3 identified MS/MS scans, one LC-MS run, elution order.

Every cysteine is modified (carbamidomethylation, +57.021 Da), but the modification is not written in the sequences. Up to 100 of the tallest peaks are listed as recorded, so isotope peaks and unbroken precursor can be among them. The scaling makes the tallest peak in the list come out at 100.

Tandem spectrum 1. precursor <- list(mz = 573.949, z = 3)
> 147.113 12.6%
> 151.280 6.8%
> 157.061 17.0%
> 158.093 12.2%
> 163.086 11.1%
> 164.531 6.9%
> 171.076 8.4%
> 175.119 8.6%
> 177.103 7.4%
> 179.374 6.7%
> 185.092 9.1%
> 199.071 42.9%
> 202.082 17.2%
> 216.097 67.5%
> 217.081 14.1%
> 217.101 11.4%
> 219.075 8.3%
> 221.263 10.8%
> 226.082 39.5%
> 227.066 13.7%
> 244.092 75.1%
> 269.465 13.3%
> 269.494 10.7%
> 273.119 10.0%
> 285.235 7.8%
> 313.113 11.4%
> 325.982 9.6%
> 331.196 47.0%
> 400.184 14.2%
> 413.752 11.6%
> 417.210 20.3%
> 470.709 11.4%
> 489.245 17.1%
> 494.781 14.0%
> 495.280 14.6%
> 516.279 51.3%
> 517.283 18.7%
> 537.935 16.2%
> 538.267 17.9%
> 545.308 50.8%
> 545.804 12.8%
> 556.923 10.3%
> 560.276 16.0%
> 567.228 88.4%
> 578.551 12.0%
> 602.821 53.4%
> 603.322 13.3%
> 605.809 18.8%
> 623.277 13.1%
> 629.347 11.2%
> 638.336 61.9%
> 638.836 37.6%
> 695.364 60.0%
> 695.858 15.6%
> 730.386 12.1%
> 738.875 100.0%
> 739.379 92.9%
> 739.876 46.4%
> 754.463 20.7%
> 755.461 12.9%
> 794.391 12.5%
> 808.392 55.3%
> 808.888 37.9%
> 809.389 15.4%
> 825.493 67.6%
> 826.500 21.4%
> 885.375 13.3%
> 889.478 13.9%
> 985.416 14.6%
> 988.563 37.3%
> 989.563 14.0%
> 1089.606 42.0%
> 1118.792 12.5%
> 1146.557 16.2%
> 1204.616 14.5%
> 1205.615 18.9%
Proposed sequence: NESNADTYAGRPLPSK (prob. 99%)
From protein: Structural maintenance of chromosomes flexible hinge domain-containing protein 1 (SMCHD1, A6NHR9)
Peak identities:
mz,ion
147.11,y1
185.09,internal PS
199.07,internal ES-H2O
202.08,internal SN
216.10,a2
217.08,internal ES
217.10,a2 isotope
226.08,b2-H2O
227.07,b2-NH3
244.09,b2
273.12,internal SNA
313.11,b3-H2O
331.20,y3
494.78,y9++
495.28,y9++ isotope
545.31,y10++
602.82,y11++
603.32,y11++ isotope
638.34,y12++
638.84,y12++ isotope
695.36,y13++
738.88,y14++
739.38,y14++ isotope
739.88,y14++ 2nd isotope
754.46,y7
755.46,y7 isotope
794.39,y15-H2O++
825.49,y8
826.50,y8 isotope
988.56,y9
989.56,y9 isotope
1089.61,y10
1204.62,y11
1205.62,y11 isotope

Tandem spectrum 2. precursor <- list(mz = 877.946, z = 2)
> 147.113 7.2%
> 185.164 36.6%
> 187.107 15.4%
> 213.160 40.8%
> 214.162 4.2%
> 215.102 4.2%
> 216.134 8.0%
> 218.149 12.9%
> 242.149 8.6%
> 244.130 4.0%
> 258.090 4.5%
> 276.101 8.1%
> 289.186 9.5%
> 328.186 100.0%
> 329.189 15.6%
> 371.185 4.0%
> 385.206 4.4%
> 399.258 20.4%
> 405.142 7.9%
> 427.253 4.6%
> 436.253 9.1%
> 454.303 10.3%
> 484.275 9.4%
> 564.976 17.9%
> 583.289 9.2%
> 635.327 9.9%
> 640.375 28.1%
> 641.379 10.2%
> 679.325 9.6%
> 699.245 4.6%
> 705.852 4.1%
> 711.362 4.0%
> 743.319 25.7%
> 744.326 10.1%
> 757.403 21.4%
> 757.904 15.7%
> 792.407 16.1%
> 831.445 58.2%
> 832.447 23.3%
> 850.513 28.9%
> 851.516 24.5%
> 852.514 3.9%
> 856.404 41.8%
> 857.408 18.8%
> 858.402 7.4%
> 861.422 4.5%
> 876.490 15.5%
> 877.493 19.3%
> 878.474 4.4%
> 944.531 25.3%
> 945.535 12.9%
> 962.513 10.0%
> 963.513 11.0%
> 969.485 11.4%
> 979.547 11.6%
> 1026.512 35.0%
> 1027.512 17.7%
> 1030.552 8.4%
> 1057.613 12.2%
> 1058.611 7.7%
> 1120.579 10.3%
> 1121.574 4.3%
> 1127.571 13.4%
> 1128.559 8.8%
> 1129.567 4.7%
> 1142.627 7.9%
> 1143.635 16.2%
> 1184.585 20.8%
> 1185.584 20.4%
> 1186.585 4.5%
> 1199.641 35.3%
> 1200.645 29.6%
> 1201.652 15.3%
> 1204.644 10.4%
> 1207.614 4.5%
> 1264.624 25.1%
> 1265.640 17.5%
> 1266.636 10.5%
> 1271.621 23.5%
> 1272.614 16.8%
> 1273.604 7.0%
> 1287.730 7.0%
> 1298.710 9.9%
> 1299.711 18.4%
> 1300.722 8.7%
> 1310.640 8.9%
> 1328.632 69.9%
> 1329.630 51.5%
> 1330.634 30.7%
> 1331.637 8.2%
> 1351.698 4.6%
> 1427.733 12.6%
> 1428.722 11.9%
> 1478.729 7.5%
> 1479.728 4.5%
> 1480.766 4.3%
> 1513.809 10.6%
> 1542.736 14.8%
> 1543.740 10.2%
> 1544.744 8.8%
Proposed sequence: VLDVGSGTGILCM[Oxidation]FAAK (prob. 99%)
From protein: Protein arginine N-methyltransferase 1 (PRMT1, Q99873)
Peak identities:
mz,ion
147.11,y1
185.16,a2
187.11,internal DV-CO
213.16,b2
214.16,b2 isotope
215.10,internal DV
218.15,y2
244.13,internal VGS
289.19,y3
328.19,b3
329.19,b3 isotope
385.21,internal LDVG
399.26,a4
427.25,b4
436.25,y4
484.28,b5
583.29,y5
679.33,y6-CH4SO
705.85,y14-NH3++
711.36,b8-H2O
743.32,y6
744.33,y6 isotope
792.41,y7-CH4SO
856.40,y7
857.41,y7 isotope
962.51,y9-CH4SO
963.51,y9-CH4SO isotope
969.49,y8
1026.51,y9
1027.51,y9 isotope
1120.58,y11-CH4SO
1121.57,y11-CH4SO isotope
1127.57,y10
1184.59,y11
1185.58,y11 isotope
1186.59,y11 2nd isotope
1207.61,y12-CH4SO
1271.62,y12
1272.61,y12 isotope
1310.64,y13-H2O
1328.63,y13
1329.63,y13 isotope
1330.63,y13 2nd isotope
1331.64,y13 3rd isotope
1478.73,y15-CH4SO
1479.73,y15-CH4SO isotope
1542.74,y15
1543.74,y15 isotope
1544.74,y15 2nd isotope

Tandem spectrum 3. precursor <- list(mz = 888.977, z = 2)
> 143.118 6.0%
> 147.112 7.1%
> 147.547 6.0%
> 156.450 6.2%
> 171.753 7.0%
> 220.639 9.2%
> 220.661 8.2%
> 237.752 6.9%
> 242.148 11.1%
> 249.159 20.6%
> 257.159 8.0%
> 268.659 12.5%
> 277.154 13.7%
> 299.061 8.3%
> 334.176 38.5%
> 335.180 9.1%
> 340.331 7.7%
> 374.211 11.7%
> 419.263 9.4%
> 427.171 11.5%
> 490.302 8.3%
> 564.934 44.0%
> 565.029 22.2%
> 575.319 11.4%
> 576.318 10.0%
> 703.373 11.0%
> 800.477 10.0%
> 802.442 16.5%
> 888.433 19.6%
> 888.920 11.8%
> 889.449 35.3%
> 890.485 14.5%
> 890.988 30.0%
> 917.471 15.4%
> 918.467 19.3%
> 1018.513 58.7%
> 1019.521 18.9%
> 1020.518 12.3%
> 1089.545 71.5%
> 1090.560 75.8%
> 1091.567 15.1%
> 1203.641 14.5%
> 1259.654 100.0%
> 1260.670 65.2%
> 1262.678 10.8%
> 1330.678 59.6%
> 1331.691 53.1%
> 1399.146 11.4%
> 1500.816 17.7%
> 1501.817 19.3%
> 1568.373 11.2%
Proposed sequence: YIGLAGLATDVQ[Deamidated]TVAQR (prob. 95%); or YIGLAGLATDVQTVAQ[Deamidated]R (prob. 5%)
These differ only in where the modification sits.
From protein: Proteasome subunit beta type-3 (PSMB3, P49720)
Peak identities for the first candidate:
mz,ion
242.15,internal GLA
249.16,a2
277.15,b2
334.18,b3
335.18,b3 isotope
374.21,y3
575.32,b6
703.37,y6
802.44,y7
917.47,y8
1018.51,y9
1019.52,y9 isotope
1020.52,y9 2nd isotope
1089.55,y10
1203.64,b12
1259.65,y12
1330.68,y13
1331.69,y13 isotope
1500.82,y15
1501.82,y15 isotope

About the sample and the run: This sample is of Homo sapiens origin. Recorded for this sample: strain: NB4; material: cells; medium: RPMI-1640; method: label-free nanoLC-MS/MS, Q Exactive, Top10 HCD. Method used for fragmentation: HCD.